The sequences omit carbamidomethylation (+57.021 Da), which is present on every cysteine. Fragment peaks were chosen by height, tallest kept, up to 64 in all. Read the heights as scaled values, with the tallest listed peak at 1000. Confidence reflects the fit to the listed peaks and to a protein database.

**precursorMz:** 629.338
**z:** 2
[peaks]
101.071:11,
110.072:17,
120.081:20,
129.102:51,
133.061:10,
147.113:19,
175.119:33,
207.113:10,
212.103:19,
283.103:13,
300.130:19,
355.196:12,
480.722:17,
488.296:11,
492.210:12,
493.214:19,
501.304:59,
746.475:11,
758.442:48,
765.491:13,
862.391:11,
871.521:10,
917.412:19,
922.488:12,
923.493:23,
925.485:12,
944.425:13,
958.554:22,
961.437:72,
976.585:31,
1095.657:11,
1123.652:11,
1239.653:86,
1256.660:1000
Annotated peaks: y1 +K = 147.11, y5 = 501.30, y8 +GTV = 758.44, y9 +L = 871.52, y10 +S = 958.55, b3 +NGQ = 300.13, y1-18 = 129.10, b3-17 = 283.10, immonium Q = 101.07
Peptide: NGQSLGTVPVTGK
Posterior probability: 0.90
Alternative assignments: none
Mods: none | Elemental formula: C53H92N16O19 | Calculated monoisotopic mass: 1256.6725 Da | Intensity explained: 14% | Backbone bonds with an ion: 5 of 12 | Stretches of unproven order: N1-Q3, G6-V8, P9-G12

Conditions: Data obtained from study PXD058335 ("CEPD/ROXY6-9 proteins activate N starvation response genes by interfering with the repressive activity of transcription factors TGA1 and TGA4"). The biological material was derived from Arabidopsis thaliana. Recorded for this sample: strain: Col-0; material: root; treatment: biotin 150 µM, 1 h; extract: streptavidin pull-down of biotinylated proteins. Enzyme: trypsin. These spectra were measured on Q Exactive HF. Fragment peaks have been charge-reduced to 1+ wherever their charge could be determined.